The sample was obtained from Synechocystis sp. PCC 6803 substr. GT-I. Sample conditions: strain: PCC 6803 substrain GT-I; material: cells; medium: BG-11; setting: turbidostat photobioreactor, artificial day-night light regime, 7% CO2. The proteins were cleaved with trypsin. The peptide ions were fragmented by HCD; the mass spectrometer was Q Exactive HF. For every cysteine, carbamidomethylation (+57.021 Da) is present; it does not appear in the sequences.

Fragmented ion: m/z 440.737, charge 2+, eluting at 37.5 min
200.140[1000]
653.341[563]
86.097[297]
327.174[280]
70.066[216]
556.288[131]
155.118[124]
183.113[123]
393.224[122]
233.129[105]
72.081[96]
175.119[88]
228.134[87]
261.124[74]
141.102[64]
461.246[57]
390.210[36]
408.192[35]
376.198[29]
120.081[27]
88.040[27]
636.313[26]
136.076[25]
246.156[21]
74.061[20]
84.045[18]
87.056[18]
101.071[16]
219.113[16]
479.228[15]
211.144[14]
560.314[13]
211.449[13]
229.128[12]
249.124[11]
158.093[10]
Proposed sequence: NIPYFAR (confidence 0.99)
Modifications: none | Chemical formula: C42H61N11O10 | Calculated monoisotopic mass: 879.4603 Da | Share of listed intensity explained: 84% | Backbone bonds with an ion: 5 of 6 | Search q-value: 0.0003 | Protein: Ssr3304 protein (ssr3304, P74504) | Residues: 19-25 | Order not shown by the fragments: N1-I2
Annotation:
175.119  y1
246.156  y2
393.224  y3
556.288  y4
653.341  y5
327.174  y5++
228.134  b2
158.093  y1-NH3
229.128  y2-NH3
376.198  y3-NH3
636.313  y5-NH3
87.056  a1
200.140  a2
211.144  IP internal
219.113  FA internal
233.129  PY-CO internal
261.124  PY internal
408.192  PYF internal
479.228  PYFA internal
70.066  imm(P)
86.097  imm(L/I)
120.081  imm(F)
136.076  imm(Y)